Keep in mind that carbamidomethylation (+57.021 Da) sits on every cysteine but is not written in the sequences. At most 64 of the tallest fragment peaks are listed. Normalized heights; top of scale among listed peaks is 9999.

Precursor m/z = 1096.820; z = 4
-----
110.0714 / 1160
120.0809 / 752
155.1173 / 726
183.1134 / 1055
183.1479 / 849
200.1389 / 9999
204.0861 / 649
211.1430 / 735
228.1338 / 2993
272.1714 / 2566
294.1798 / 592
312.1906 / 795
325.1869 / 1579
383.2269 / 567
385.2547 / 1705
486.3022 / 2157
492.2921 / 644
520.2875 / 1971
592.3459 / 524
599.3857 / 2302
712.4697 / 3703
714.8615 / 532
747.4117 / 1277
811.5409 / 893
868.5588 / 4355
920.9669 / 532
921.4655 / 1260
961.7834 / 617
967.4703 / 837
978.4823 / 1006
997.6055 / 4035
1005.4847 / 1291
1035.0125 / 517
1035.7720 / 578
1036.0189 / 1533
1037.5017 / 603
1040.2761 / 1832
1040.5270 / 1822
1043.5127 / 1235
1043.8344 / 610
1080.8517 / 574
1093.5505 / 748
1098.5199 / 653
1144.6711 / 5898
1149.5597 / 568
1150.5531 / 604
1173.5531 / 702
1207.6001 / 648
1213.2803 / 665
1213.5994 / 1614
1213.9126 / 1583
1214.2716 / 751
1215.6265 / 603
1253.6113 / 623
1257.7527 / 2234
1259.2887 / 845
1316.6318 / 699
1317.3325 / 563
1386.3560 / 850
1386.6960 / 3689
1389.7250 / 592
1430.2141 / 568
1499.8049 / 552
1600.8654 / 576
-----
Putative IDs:
- NLPITAHPEVFGLHENADITKDNQETNQLFEGVLLTLPR | very likely
Matched intensity: 62%
Protein match: Dynein axonemal heavy chain 3 (DNAH3, Q8TD57)
Location: 3789-3827
Organism: Homo sapiens
Precursor neutral mass: 4383.251 Da
Peak assignments: immonium H at 110.0714, immonium F at 120.0809, internal LP-CO at 183.1479, a2 at 200.1389, internal LP at 211.1430, b2 at 228.1338, y2 at 272.1714, internal PIT-H2O at 294.1798, internal PIT at 312.1906, b3 at 325.1869, internal PITA at 383.2269, y3 at 385.2547, y4 at 486.3022, internal PITAH at 520.2875, b6-H2O at 592.3459, y5 at 599.3857, y6 at 712.4697, b7 at 747.4117, y7 at 811.5409, y8 at 868.5588, b17^2 at 920.9669, b18^2 at 978.4823, y9 at 997.6055, y10 at 1144.6711, y32^3 at 1213.2803, y11 at 1257.7527

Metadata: Species of origin: Homo sapiens. Sample conditions: material: ejaculated spermatozoa. The peptides result from digestion with trypsin. Note that fragmentation was by HCD.